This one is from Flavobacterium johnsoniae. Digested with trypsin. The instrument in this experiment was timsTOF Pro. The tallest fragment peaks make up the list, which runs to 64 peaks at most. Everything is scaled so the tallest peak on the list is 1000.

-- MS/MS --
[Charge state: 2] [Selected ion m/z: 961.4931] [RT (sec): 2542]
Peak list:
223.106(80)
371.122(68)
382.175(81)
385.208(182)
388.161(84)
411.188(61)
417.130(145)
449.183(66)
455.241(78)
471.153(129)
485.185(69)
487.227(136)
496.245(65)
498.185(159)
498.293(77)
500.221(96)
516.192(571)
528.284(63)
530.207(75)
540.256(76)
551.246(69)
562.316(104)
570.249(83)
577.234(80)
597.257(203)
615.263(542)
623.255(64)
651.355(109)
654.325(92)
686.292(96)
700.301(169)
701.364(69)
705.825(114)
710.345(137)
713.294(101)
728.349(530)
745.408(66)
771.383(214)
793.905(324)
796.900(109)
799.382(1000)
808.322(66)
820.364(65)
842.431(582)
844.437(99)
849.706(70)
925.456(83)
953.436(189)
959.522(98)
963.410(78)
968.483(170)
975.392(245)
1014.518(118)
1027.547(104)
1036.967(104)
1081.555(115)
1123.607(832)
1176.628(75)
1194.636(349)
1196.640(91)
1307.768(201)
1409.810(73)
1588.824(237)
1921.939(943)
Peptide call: DGEDVVIAPAIPDSDIPAK - strong, 90%
PTMs: none
Molecular formula: C84H136N20O31
Theoretical neutral mass: 1920.9680 Da
Precursor error: +1.9 ppm
Matched intensity: 44%
Bonds covered: 6 of 18
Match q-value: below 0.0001
Precursor neutral mass: 1920.972 Da
Residues whose order the peaks leave open: D1-D4, P9-I11, P12-K19
Peak identities:
- b(4), 417.130
- b(5)-H2O, 498.185
- b(5), 516.192
- b(6)-H2O, 597.257
- b(6), 615.263
- b(7)-H2O, 710.345
- b(7), 728.349
- b(8), 799.382
- y(8), 842.431
- y(11), 1123.607
- y(12)-H2O, 1176.628
- y(12), 1194.636